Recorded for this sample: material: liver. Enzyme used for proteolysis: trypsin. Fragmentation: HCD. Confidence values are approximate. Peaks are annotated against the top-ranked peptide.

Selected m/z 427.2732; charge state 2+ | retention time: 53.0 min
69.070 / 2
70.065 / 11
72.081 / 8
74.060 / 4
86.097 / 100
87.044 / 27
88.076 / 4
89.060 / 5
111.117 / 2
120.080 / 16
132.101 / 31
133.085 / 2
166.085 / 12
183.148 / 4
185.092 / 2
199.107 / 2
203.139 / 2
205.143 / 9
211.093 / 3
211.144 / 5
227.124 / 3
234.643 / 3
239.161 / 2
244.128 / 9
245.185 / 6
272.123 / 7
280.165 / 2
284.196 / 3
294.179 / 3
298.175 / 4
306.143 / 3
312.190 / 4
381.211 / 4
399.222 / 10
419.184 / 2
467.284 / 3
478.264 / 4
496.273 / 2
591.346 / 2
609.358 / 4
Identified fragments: y1+ +L 132.101, y2+ +L 245.185, b2+ +SP 185.092, b3+ +L 298.175, b4+ +T 399.222, b5+ +P 496.273, b6+ +I 609.358, b3-H2O+ 280.165, b4-H2O+ 381.211, b5-H2O+ 478.264, b6-H2O+ 591.346, int(PL-CO) 183.148, int(TP) 199.107, int(PL) 211.144, int(PLT-H2O) 294.179, int(PLT) 312.190, imm(P) 70.065, imm(T) 74.060, imm(L/I) 86.097
Top candidate: SPLTPILL
Confidence: 99%
Molecular formula: C41H72N8O11
Monoisotopic mass: 852.5321 Da
Error: -0.2 ppm
Intensity explained: 62%
Observed mass: 852.532 Da
Termini: one end was not made by the enzyme
Stretches of unproven order: S1-P2